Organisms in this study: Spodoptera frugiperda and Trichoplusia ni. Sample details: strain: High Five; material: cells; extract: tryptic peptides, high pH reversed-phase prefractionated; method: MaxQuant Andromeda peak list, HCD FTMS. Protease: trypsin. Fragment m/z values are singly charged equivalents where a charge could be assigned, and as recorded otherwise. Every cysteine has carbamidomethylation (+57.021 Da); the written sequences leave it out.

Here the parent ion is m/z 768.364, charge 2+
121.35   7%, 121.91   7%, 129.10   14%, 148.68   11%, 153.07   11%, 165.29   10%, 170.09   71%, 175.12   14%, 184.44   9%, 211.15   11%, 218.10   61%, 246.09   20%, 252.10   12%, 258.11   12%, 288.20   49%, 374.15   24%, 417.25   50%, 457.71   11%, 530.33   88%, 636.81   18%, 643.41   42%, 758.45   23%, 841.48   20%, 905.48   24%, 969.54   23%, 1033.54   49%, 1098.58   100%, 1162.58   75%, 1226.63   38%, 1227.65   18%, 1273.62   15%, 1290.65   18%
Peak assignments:
* 175.12 = y1
* 288.20 = y2
* 417.25 = y3
* 530.33 = y4
* 643.41 = y5
* 758.45 = y6
* 905.48 = y7
* 1033.54 = y8
* 1162.58 = y9
* 1290.65 = y10
* 246.09 = b2
* 374.15 = b3
* 841.48 = y7-CH4SO
* 969.54 = y8-CH4SO
* 1098.58 = y9-CH4SO
* 1273.62 = y10-NH3
* 636.81 = y10-H2O(2+)
* 218.10 = a2
* 258.11 = QE internal
Best hit: NMQEQM[Oxidation]DILELR
Match confidence: confident, 99%
Also possible: none close
Theoretical neutral mass: 1534.7120 Da
Cleavages seen: 10 of 11
Neutral mass: 1534.713 Da
Order not fixed by the main ion series: N1-M2